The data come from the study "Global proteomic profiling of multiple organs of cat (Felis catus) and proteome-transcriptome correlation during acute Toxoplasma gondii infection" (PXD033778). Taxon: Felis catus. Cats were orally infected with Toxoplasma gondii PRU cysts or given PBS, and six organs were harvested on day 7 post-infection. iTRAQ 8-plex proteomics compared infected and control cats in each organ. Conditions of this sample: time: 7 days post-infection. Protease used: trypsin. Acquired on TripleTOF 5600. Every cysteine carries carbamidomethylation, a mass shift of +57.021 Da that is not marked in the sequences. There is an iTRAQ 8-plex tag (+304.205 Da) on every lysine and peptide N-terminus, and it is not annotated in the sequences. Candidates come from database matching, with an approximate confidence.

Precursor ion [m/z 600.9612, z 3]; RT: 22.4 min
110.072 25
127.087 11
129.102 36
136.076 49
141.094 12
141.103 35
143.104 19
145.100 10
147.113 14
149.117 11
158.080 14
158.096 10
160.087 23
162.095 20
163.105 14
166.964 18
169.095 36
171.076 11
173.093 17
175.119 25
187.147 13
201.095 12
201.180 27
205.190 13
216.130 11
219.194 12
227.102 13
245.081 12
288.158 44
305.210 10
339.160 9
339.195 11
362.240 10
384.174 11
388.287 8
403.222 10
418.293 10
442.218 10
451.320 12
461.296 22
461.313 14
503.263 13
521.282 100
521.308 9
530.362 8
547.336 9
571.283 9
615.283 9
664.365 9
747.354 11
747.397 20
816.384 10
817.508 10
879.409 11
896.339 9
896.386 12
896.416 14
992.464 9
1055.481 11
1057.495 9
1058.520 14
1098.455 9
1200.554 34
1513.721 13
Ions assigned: no assignments
Peptide call: unidentified
Observed mass: 1799.862 Da